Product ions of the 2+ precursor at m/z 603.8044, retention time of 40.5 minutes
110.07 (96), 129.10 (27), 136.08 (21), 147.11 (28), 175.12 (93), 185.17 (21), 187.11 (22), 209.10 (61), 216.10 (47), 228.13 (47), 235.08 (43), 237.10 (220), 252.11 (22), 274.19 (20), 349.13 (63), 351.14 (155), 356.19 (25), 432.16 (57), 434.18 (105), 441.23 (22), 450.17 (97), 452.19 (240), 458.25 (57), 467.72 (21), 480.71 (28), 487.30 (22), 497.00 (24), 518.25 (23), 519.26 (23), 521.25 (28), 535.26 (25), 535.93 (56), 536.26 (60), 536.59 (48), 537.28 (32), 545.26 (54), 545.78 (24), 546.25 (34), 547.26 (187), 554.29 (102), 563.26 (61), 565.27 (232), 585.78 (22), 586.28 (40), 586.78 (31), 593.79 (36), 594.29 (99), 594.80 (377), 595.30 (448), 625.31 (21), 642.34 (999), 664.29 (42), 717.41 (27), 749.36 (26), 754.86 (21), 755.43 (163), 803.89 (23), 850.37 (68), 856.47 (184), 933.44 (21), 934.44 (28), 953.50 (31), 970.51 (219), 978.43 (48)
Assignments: immonium H 110.07 | y1 175.12 | a2 209.10 | internal NT 216.10 | b2 237.10 | internal HN 252.11 | b3 351.14 | b4-H2O 434.18 | y3-NH3 441.23 | b4 452.19 | y3 458.25 | a5 537.28 | y9-NH3²⁺ 545.78 | b5-H2O 547.26 | y9²⁺ 554.29 | b5 565.27 | precursor-H2O²⁺ 594.80 | precursor-NH3²⁺ 595.30 | y5-NH3 625.31 | y5 642.34 | b7 749.36 | y6 755.43 | y7 856.47 | y8 970.51
Call: [Acetyl]-GHNTLPSPWR
Confidence in the match: confident
Mods: acetylation on the N-terminus
Chemical formula: C54H79N17O15
Monoisotopic mass: 1205.5942 Da
Matched intensity: 73%
Bonds covered: 7 of 9
Protein: Glutamine--tRNA ligase (QARS1, P47897)
Protein positions: 367-376
Species: Homo sapiens
Neutral mass: 1205.594 Da

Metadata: The sample material stems from Homo sapiens. The sample was digested using trypsin. The data were collected using HCD fragmentation.